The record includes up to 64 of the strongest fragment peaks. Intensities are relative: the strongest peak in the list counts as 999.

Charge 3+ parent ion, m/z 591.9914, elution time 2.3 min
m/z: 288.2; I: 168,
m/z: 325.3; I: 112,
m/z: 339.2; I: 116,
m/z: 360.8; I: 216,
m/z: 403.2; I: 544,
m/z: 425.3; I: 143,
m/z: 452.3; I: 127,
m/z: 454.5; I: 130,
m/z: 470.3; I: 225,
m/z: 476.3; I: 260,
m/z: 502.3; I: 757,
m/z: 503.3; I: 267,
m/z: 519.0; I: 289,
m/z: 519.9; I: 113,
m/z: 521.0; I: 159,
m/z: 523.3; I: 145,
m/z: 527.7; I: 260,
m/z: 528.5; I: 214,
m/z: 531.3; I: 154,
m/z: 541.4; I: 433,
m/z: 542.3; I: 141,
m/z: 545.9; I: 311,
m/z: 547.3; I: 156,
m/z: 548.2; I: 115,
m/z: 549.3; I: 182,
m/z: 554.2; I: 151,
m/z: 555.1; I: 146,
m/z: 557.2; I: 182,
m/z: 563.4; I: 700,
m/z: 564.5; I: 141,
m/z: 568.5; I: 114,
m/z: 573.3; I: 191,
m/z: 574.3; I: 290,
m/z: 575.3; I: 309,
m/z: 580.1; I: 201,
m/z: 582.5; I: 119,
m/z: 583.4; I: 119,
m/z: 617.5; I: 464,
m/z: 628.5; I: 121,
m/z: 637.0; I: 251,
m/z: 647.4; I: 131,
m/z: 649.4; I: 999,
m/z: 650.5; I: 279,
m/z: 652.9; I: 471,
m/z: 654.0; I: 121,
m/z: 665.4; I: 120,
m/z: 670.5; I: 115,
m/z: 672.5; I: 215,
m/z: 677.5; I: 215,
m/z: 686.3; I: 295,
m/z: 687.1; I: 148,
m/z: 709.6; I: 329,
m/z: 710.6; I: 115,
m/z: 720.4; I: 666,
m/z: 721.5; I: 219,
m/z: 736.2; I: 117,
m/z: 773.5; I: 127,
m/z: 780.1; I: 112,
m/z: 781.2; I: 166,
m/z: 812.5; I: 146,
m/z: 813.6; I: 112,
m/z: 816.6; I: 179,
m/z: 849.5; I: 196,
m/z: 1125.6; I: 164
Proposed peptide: AATILAE[Methyl]QLEAFVDLR (likely)
Observed mass: 1772.952 Da
Peaks accounted for: 288.2 -> y2+ +LR; 403.2 -> y3+ +D; 502.3 -> y4+ +V; 649.4 -> y5+ +F; 325.3 -> y5++; 720.4 -> y6+ +A; 360.8 -> y6++; 849.5 -> y7+ +E; 425.3 -> y7++; 545.9 -> y9++ +QL; 617.5 -> y10++ +E[Methyl]; 652.9 -> y11++ +A; 709.6 -> y12++ +L; 816.6 -> y14++ +TI; 470.3 -> b5+; 541.4 -> b6+ +A; 812.5 -> b8+ +E[Methyl]Q; 527.7 -> b10++ +LE; 1125.6 -> b11+ +A; 563.4 -> b11++; 637.0 -> b12++ +F; 686.3 -> b13++ +V; 339.2 -> b4-H2O+; 523.3 -> b6-H2O+; 519.0 -> b10-H2O++; 677.5 -> b13-H2O++; 503.3 -> y4+ M+1; 542.3 -> b6+ M+1; 650.5 -> y5+ M+1; 721.5 -> y6+ M+1

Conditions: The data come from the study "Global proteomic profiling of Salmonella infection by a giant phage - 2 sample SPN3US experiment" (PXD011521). Digestion protease: trypsin. Acquisition instrument: LTQ Orbitrap Velos. Fragment masses are of low resolution, good to about 0.5 m/z.